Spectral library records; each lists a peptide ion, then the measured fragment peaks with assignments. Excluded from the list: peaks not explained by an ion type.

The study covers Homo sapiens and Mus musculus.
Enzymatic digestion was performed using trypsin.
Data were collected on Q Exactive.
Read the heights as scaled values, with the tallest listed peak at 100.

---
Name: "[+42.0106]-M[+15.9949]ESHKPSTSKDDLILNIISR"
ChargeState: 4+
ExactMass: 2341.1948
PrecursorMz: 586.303
mz_values: [602.360, 375.233, 110.071, 715.444, 488.318, 757.841, 190.053, 814.883, 262.150, 814.383, 175.119, 102.055, 341.217, 701.297, 671.280, 698.422, 505.566]
intensity_values: [100, 71, 55, 54, 44, 44, 40, 36, 29, 27, 21, 18, 17, 15, 15, 13, 10]
assignment: ["y5", "y3", "Imm-H", "y6", "y4", "b13(2+)", "b1", "b14(2+) 13C", "y2", "b14(2+)", "y1", "Imm-E", "ILN internal", "b12(2+)", "b5", "y6-NH3", "b13(3+)"]
Estimated probability: 0.99

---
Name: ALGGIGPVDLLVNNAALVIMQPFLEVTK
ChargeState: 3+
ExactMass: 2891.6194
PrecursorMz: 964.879
mz_values: [833.474, 1205.657, 1092.572, 299.170, 412.254, 944.507, 384.259, 1304.726, 487.254, 229.092, 961.533, 1006.588, 1105.658, 476.271, 300.129, 586.321, 893.506, 248.159, 213.159, 185.128, 157.133, 245.129, 347.228, 469.273, 185.164, 217.135, 358.211, 665.396, 260.105, 371.166, 589.355, 1418.811, 1417.806, 328.161, 943.527, 441.279, 147.112, 1475.811, 120.081, 373.188, 472.260, 780.420, 1220.688, 1219.695, 101.071, 687.372, 129.102, 186.087, 228.133]
intensity_values: [100, 51, 48, 34, 33, 33, 32, 26, 25, 24, 22, 22, 21, 18, 17, 16, 16, 16, 16, 16, 15, 15, 14, 13, 13, 12, 11, 11, 11, 11, 10, 10, 10, 9, 9, 8, 8, 8, 8, 7, 7, 7, 7, 7, 6, 6, 6, 6, 6]
assignment: ["y7", "y10", "y9", "b4", "b5", "y8-NH3", "a5", "y11", "PFLE internal", "NN internal", "y8", "b11", "b12", "y4", "NNA internal", "PFLEV internal", "b10", "y2", "LV internal", "b2", "a2", "IM internal", "y3", "b6", "LV-CO internal", "IM-CO internal", "PFL internal", "b8", "MQ internal", "NNAA internal", "y5", "y12 13C", "y12", "VNN internal", "y8-H2O", "a6", "y1", "b16", "Imm-F", "IMQ internal", "y8-H2O(2+)", "b9", "b13 13C", "b13", "Imm-Q", "PFLEVT internal", "y1-H2O", "NA internal", "LGG internal"]
Estimated probability: 0.99

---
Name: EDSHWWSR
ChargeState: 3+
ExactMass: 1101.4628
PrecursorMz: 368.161
mz_values: [262.150, 634.308, 110.071, 175.118, 448.229, 159.091, 225.097, 386.186, 158.092, 102.055, 451.155, 429.701, 340.126, 197.103, 487.212, 227.066, 245.124, 322.112, 112.087, 411.176, 216.104]
intensity_values: [100, 90, 79, 65, 57, 50, 50, 35, 17, 17, 17, 15, 13, 13, 13, 11, 11, 10, 8, 8, 7]
assignment: ["y2", "y4", "Imm-H", "y1", "y3", "Imm-W", "SH internal", "y5(2+)", "y1-NH3", "a1", "b4-H2O", "y6(2+)", "DSH internal", "SH-CO internal", "y7(2+)", "b2-H2O", "y2-NH3", "DSH-H2O internal", "Imm-R-NH3", "SHW internal", "y3-NH3(2+)"]
Estimated probability: 0.99